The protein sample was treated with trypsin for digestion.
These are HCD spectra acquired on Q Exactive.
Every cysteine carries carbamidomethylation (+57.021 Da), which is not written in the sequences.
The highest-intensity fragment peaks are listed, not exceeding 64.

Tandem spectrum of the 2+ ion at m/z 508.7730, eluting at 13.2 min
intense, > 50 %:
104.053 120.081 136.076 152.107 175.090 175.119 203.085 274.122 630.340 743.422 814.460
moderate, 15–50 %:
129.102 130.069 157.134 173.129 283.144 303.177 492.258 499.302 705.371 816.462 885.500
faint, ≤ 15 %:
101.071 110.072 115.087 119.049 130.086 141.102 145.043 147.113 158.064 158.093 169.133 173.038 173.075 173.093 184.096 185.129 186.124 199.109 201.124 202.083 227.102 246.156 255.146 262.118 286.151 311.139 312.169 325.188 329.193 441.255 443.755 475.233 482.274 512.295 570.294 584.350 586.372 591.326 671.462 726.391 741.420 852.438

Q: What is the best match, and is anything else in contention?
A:
#1 MAALMK(cr)QR	99%

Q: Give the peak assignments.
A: 175.119 = y1; 303.177 = y2; 499.302 = y3; 630.340 = y4; 743.422 = y5; 814.460 = y6; 885.500 = y7; 203.085 = b2; 274.122 = b3; 158.093 = y1-NH3; 286.151 = y2-NH3; 482.274 = y3-NH3; 726.391 = y5-NH3; 175.090 = a2; 157.134 = int AL-CO; 185.129 = int AL; 325.188 = int K(cr)Q; 441.255 = int LMK(cr); 101.071 = Q immonium; 104.053 = M immonium
Probably co-isolated: YFNVYGPR, 2+, precursor 508.25. Ions: 311.139 = b2; 329.193 = y3; 492.258 = y4; 591.326 = y5; 705.371 = y6; 852.438 = y7